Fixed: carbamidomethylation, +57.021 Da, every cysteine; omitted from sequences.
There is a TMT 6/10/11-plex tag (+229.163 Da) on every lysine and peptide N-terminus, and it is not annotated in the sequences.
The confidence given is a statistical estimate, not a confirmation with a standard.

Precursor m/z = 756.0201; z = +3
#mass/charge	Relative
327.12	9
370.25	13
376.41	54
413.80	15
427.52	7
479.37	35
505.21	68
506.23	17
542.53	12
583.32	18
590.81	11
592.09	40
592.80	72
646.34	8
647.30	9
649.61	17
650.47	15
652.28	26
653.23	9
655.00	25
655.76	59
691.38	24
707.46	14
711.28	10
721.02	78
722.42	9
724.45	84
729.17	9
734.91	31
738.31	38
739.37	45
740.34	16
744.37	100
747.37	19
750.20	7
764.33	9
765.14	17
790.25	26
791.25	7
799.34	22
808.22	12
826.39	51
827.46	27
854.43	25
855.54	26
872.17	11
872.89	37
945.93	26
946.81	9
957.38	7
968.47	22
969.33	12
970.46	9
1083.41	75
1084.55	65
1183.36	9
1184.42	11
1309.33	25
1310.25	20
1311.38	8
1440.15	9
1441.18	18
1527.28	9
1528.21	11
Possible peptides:
1. TSCLYNDPEMSSM[Oxidation]EK, almost certain, 99%
Modifications: oxidation on M13
Monoisotopic mass: 2265.0369 Da
Share of listed intensity explained: 54%
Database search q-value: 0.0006
Neutral mass: 2265.038 Da
Residues the ladder does not order: T1-L4
Labelled peaks:
721.02	b10^2
1083.41	b7
505.21	y2
1084.55	b7 isotope
655.76	b9^2
376.41	y1
826.39	y5
739.37	y4
592.09	y8^2
479.37	y6^2
827.46	y5 isotope
652.28	y3
945.93	b14^2
854.43	b5
691.38	b4
968.47	b6
583.32	y8-H2O^2
506.23	y2 isotope
740.34	y4 isotope
413.80	y5^2
370.25	y4^2
969.33	b6 isotope
542.53	b7^2
590.81	b8^2
653.23	y3 isotope
722.42	y4-NH3
764.33	b11^2
646.34	b9-H2O^2
750.20	prec-H2O^3
957.38	y6

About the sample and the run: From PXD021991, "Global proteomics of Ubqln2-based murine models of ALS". The study covers Homo sapiens and Mus musculus. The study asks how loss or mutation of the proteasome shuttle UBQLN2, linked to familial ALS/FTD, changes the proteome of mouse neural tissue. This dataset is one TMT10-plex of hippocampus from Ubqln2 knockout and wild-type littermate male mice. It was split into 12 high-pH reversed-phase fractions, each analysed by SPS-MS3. Recorded for this sample: material: hippocampus; tmt channels: Ubqln2 knockout and wild type littermates mixed; method: TMT10-plex SPS-MS3, Orbitrap Fusion; fraction: 1. The digesting enzyme was trypsin. Tandem mass spectra were obtained by CID. Fragment m/z values are accurate only to about 0.5.